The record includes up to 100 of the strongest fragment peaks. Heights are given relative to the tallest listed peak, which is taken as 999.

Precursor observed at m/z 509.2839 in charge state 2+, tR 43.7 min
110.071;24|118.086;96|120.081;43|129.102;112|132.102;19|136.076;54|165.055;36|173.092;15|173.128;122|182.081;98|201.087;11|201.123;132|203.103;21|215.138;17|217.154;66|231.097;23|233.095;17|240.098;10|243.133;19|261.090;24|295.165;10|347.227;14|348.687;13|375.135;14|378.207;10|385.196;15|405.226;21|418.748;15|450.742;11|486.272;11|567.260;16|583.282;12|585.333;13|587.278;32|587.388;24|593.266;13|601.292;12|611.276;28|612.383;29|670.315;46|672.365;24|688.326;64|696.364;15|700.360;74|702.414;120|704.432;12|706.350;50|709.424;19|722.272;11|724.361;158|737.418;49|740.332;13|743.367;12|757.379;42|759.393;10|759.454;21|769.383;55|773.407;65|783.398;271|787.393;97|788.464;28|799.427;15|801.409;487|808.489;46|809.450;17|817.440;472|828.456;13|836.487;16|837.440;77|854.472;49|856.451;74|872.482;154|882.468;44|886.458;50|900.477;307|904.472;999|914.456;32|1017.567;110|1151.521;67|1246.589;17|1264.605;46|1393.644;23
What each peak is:
| m/z | ion |
|---|---|
| 118.086 | y1 +V |
| 217.154 | y2 +V |
| 587.388 | y5 +RLT |
| 702.414 | y6 +D |
| 817.440 | y7 +D |
| 904.472 | y8 +S |
| 201.123 | b2 +IS |
| 587.278 | b5 +DDR |
| 700.360 | b6 +L |
| 801.409 | b7 +T |
| 900.477 | b8 +V |
| 450.742 | b8++ |
| 799.427 | y7-H2O |
| 886.458 | y8-H2O |
| 783.398 | b7-H2O |
| 882.468 | b8-H2O |
| 173.128 | a2 |
| 672.365 | a6 |
| 872.482 | a8 |
| 215.138 | int. LT |
Matches: {"ISDDRLTVV": "near certain, 99%"}
Modified residues: none
Formula: C43H76N12O16
Error: +3.0 ppm
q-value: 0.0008
From protein: Set1/Ash2 histone methyltransferase complex subunit ASH2 (ASH2L, Q9UBL3)
Residues: 394-402
Measured neutral mass: 1016.553 Da
Residues whose order the peaks leave open: none

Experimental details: Sample species: Homo sapiens. Recorded for this sample: strain: C8166; material: T cell line cells; treatment: uninfected; extract: HLA class I-bound peptides (W6/32 immunoprecipitation). Was there a digestion step? No, the peptides were measured without protease treatment. Instrument used: Orbitrap Fusion Lumos.